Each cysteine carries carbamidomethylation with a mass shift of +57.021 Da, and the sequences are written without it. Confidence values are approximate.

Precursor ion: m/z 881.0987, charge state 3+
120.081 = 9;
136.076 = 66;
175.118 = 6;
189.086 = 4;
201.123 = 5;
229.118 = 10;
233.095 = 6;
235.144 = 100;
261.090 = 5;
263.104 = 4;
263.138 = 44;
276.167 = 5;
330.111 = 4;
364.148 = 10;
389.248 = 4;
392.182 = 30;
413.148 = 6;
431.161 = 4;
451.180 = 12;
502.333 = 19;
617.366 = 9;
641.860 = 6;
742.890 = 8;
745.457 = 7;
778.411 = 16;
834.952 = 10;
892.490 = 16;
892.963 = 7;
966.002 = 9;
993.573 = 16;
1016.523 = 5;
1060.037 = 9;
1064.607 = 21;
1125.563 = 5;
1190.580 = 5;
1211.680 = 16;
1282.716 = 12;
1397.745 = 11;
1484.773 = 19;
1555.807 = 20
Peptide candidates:
#1 YVEMSTFDIASDAFATFKDLLTR 0.99
Calculated mass: 2640.2782 Da | Precursor error: -1.5 ppm | Share of listed intensity explained: 93% | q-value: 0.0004 | Protein: Calcium-binding protein 39 (CAB39, Q9Y376) | Position in protein: 172-194 | Organism: Homo sapiens
Ions assigned:
- y1+, 175.118
- y2+, 276.167
- y3+, 389.248
- y4+, 502.333
- y5+, 617.366
- y6+, 745.457
- y8+, 993.573
- y9+, 1064.607
- y10+, 1211.680
- y11+, 1282.716
- y11++, 641.860
- y12+, 1397.745
- y13+, 1484.773
- y13++, 742.890
- y14+, 1555.807
- y14++, 778.411
- y15++, 834.952
- y17++, 966.002
- y18++, 1016.523
- y19++, 1060.037
- y20++, 1125.563
- b2+, 263.138
- b3+, 392.182
- a2+, 235.144
- internal ST, 189.086
- internal VE-CO, 201.123
- internal VE, 229.118
- internal EM-CO, 233.095
- internal EM, 261.090
- internal FD, 263.104
- internal TFD, 364.148
- internal STFD, 451.180
- imm. F, 120.081
- imm. Y, 136.076

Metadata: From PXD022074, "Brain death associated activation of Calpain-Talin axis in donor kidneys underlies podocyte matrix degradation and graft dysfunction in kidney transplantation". Sample: Homo sapiens. Experimental condition: run type: fraction series; material: kidney cortex biopsy, pooled; fraction: gel slice 16. The sample was digested using trypsin. The experiment used Q Exactive HF as its mass spectrometer.